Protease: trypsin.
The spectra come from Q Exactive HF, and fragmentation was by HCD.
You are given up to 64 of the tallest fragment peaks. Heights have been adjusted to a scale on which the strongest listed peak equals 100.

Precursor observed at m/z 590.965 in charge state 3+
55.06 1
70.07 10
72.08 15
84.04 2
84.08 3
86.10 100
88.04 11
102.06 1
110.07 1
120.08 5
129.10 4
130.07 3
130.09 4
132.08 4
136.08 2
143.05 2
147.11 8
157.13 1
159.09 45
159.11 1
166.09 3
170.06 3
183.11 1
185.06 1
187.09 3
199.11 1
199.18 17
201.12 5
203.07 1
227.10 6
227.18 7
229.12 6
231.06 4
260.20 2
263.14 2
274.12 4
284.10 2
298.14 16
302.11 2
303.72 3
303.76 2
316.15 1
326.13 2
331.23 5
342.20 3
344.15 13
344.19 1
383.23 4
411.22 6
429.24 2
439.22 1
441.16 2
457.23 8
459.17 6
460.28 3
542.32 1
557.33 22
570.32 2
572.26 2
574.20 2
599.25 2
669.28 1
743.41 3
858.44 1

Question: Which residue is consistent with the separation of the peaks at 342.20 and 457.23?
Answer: The residue matching the gap of 115.03 is aspartate (D), residue mass 115.03.

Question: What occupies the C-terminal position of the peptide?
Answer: K = lysine.

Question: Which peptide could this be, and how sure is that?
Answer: LIDDLDDLDWPEAIK
Conf.: 0.99

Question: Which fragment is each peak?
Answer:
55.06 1 ?
70.07 10 immonium P
72.08 15 ?
84.04 2 immonium E-H2O
84.08 3 immonium K-NH3
86.10 100 immonium L/I
88.04 11 immonium D
102.06 1 immonium E
110.07 1 ?
120.08 5 ?
129.10 4 y1-H2O
130.07 3 ?
130.09 4 y1-NH3
132.08 4 ?
136.08 2 ?
143.05 2 ?
147.11 8 y1
157.13 1 ?
159.09 45 immonium W
159.11 1 ?
166.09 3 ?
170.06 3 ?
183.11 1 ?
185.06 1 ?
187.09 3 ?
199.11 1 internal-PE-CO
199.18 17 a2
201.12 5 internal-ID-CO
203.07 1 internal-DD-CO
227.10 6 internal-PE
227.18 7 b2
229.12 6 internal-ID
231.06 4 internal-DD
260.20 2 y2
263.14 2 ?
274.12 4 internal-DW-CO
284.10 2 ?
298.14 16 internal-PEA
302.11 2 internal-DW
303.72 3 ?
303.76 2 ?
316.15 1 ?
326.13 2 ?
331.23 5 y3
342.20 3 b3
344.15 13 internal-IDD
344.19 1 ?
383.23 4 ?
411.22 6 internal-PEAI
429.24 2 a4
439.22 1 b4-H2O
441.16 2 ?
457.23 8 b4
459.17 6 internal-DDLD
460.28 3 y4
542.32 1 a5
557.33 22 y5
570.32 2 b5
572.26 2 ?
574.20 2 ?
599.25 2 ?
669.28 1 ?
743.41 3 y6
858.44 1 y7